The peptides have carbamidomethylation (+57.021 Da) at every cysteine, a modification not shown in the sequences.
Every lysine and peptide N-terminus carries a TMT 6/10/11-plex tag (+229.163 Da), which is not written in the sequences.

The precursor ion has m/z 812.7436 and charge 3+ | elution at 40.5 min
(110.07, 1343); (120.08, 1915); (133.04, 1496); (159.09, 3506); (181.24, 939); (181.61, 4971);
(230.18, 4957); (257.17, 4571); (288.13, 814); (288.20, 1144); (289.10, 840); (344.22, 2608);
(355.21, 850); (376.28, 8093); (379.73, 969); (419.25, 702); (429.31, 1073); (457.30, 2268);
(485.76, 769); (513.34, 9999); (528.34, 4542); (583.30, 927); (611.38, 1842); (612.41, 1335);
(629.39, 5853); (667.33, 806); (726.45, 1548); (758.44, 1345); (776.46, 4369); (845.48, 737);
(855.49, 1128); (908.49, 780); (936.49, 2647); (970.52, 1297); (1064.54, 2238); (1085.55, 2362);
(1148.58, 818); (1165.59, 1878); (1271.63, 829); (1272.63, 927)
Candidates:
1. NLATFCQTWDDENVHK [99%]
Mods: only the fixed ones | Error: +5.9 ppm | Explained intensity: 83% | Cleavages seen: 15 of 15 | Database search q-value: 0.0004 | Order taken from the database: none
Fragment annotation: 376.28 = y1; 513.34 = y2; 257.17 = y2++; 612.41 = y3; 726.45 = y4; 855.49 = y5; 970.52 = y6; 485.76 = y6++; 1085.55 = y7; 1271.63 = y8; 344.22 = b1; 457.30 = b2; 528.34 = b3; 629.39 = b4; 776.46 = b5; 936.49 = b6; 1064.54 = b7; 1165.59 = b8; 355.21 = y4-NH3++; 419.25 = y5-H2O++; 611.38 = b4-H2O; 758.44 = b5-H2O; 1148.58 = b8-NH3; 429.31 = a2; 908.49 = a6; 288.13 = int. TW; 289.10 = int. CQ; 110.07 = immonium H; 120.08 = immonium F; 133.04 = immonium C(cam); 159.09 = immonium W; 1272.63 = y8 isotope

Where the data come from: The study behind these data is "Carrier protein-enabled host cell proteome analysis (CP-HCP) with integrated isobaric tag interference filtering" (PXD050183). Sample origin: Escherichia coli. Sample conditions: strain: DH5-alpha; material: cell lysate digest; medium: LB broth. Peptides were generated by digestion with trypsin. The fragmentation method was HCD, and the measurements were made on Orbitrap Fusion.